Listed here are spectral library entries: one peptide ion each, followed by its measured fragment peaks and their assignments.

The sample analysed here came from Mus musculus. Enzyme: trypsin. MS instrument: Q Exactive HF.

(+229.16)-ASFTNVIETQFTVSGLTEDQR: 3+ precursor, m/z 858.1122
	101.0715 [8] [Imm-Q]
	102.0555 [9] [Imm-E]
	110.0718 [9]
	120.0811 [25] [Imm-F]
	136.0758 [8]
	175.1191 [20] [y1+]
	183.1493 [9]
	195.0767 [8]
	211.1443 [8]
	213.0872 [17]
	230.1137 [13] [int(TQ)]
	230.1703 [28] [tag ion]
	243.1342 [8] [int(IE)]
	286.1517 [9] [y2-NH3+]
	303.1776 [68] [y2+]
	366.6974 [8]
	376.2761 [14]
	388.2396 [8] [b2+]
	425.2374 [10]
	513.2880 [7]
	535.3086 [14] [b3+]
	577.2863 [10]
	626.3722 [8]
	636.3564 [15] [b4+]
	690.3704 [16]
	722.4049 [7] [a5+]
	750.3992 [100] [b5+]
	803.4539 [12]
	818.4004 [15] [y7+]
	821.4732 [18] [a6+]
	849.4678 [76] [b6+]
	883.5035 [14]
	905.4329 [25] [y8+]
	962.5522 [21] [b7+]
	1004.5012 [11] [y9+]
	1091.5934 [10] [b8+]
	1105.5496 [12] [y10+]
	1194.6849 [22]
	1195.6884 [23]
	1252.6198 [9] [y11+]
ID confidence: secure, 99%